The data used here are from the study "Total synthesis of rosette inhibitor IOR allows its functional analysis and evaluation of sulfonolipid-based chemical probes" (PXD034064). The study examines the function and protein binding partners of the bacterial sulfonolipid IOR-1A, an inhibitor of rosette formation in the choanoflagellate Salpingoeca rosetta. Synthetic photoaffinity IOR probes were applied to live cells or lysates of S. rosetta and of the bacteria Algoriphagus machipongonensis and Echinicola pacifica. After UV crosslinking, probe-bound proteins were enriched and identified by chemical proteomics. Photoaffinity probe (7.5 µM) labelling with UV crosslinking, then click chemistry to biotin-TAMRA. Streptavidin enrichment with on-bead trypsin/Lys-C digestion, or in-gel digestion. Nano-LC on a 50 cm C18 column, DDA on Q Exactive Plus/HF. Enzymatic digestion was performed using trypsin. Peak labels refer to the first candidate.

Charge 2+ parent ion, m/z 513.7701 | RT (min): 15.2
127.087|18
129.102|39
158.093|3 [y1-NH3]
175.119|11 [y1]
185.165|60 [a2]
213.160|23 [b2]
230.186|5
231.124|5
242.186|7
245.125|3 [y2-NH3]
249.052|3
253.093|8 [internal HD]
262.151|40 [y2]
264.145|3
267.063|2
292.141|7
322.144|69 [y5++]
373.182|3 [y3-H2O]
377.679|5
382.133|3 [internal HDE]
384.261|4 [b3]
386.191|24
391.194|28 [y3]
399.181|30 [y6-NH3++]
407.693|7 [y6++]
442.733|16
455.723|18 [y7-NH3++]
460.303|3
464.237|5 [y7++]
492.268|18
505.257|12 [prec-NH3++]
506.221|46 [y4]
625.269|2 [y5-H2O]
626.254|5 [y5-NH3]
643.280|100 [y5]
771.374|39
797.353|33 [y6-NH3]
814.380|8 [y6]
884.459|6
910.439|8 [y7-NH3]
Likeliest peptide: VLK[+43.0058]HDESR - 0.90
Elemental formula: C42H71N15O15
Monoisotopic mass: 1025.5254 Da
Error: +0.2 ppm
Share of listed intensity explained: 72%
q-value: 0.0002
From protein: 3-hydroxyacyl-CoA dehydrogenase (GCM10007049_11080, A0A918PRJ7)
Residues: 272-279
Precursor neutral mass: 1025.526 Da